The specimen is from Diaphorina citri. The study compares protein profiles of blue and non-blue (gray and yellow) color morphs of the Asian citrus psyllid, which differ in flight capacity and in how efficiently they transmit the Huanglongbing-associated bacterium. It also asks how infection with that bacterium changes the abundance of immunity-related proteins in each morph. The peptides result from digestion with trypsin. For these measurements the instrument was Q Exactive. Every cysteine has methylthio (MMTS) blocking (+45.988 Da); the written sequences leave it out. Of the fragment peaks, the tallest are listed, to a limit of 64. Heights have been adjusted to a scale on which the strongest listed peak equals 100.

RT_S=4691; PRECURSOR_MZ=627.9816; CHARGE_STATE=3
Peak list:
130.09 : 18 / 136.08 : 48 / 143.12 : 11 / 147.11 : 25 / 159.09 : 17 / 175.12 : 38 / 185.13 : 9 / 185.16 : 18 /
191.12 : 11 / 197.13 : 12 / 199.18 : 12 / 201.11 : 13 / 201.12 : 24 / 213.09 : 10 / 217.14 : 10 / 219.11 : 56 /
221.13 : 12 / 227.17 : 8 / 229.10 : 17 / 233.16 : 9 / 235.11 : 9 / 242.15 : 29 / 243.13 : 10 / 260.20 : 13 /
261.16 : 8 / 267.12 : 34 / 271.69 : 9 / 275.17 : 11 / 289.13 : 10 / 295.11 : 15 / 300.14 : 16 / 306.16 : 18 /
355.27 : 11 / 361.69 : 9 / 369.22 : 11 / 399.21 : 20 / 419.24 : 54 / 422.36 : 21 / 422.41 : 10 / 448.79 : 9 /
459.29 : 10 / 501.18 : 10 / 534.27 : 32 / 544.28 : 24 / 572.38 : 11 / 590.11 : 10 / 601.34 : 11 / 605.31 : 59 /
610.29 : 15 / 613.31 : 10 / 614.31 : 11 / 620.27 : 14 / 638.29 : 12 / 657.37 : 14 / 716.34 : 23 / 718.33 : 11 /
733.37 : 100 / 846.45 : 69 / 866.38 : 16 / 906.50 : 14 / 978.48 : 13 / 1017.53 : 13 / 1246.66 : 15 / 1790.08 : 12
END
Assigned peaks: 136.08 (immonium Y), 175.12 (y(1)), 201.11 (internal PM-CO), 229.10 (internal PM), 242.15 (internal LQ), 267.12 (a(2)), 289.13 (y(2)-NH3), 295.11 (b(2)), 300.14 (internal PMA), 306.16 (y(2)), 399.21 (internal PMAV), 419.24 (y(3)), 534.27 (y(4)), 605.31 (y(5)), 610.29 (a(5)), 614.31 (y(11)-NH3++), 620.27 (b(5)-H2O), 638.29 (b(5)), 716.34 (y(6)-NH3), 733.37 (y(6)), 846.45 (y(7)), 866.38 (b(7))
Leading candidate: YMETLPMAVLQADIMR, very strong
Formula: C82H136N20O24S3 | Explained intensity: 54% | Protein's organism: Diaphorina citri | Measured neutral mass: 1880.923 Da